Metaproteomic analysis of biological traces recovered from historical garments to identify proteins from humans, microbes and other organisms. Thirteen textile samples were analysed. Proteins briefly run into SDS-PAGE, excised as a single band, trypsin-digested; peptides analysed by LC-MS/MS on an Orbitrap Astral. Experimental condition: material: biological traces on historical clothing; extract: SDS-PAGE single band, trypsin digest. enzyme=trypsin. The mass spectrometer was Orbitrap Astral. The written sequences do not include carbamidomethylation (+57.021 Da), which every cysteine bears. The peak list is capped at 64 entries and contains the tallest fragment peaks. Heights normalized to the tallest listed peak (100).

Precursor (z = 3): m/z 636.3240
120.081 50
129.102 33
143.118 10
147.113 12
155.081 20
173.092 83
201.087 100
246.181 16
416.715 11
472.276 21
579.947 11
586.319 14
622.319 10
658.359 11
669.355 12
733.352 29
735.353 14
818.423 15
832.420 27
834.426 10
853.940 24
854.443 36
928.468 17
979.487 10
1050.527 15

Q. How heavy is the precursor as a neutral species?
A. Result 1905.950 Da; calc: (m/z − 1.00728) × 3.

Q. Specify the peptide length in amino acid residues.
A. Number of residues: 17.

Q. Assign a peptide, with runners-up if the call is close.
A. AEASLKEQAFVM[Oxidation]NPEVK
Probability: 99%
Close rivals: none

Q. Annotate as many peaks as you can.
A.
- imm F, 120.081
- y1-H2O, 129.102
- y1, 147.113
- a2, 173.092
- b2, 201.087
- y2, 246.181
- y7(2+), 416.715
- y4, 472.276
- y5, 586.319
- y6-CH4SO, 669.355
- y6, 733.352
- y14(2+), 818.423
- y7, 832.420
- y15(2+), 853.940
- y15(2+)+i, 854.443
- b9, 928.468
- y8, 979.487
- y9, 1050.527

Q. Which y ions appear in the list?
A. y1, y2, y4, y5, y6, y7, y8, y9, y14 and y15.

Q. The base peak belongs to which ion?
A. m/z 201.087: b2, the first 2 residues (AE), charge 1+.

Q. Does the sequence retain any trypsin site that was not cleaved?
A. No cut occurred after K6, so the count is 1.